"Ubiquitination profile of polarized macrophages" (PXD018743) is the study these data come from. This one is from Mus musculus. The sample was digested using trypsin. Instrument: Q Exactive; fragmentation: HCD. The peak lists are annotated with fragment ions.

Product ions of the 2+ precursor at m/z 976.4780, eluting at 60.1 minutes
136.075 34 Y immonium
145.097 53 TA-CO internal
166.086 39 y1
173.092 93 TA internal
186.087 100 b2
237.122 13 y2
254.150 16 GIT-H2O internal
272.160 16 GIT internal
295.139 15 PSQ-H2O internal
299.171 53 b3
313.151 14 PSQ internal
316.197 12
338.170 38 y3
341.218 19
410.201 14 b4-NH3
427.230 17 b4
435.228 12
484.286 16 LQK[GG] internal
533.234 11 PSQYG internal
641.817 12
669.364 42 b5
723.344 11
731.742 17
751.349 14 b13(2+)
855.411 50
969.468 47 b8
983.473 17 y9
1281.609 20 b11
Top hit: ANLQK[GG]GENPSQYGITAF, almost certain, 99%
Calculated monoisotopic mass: 1950.9436 Da
Error: -1.1 ppm
Bond coverage: 10 of 16
From protein: Phospholipid-transporting ATPase ABCA1 (Abca1, P41233)
Protein positions: 1616-1632
Precursor neutral mass: 1950.941 Da
Peptide ends: one end was not made by the enzyme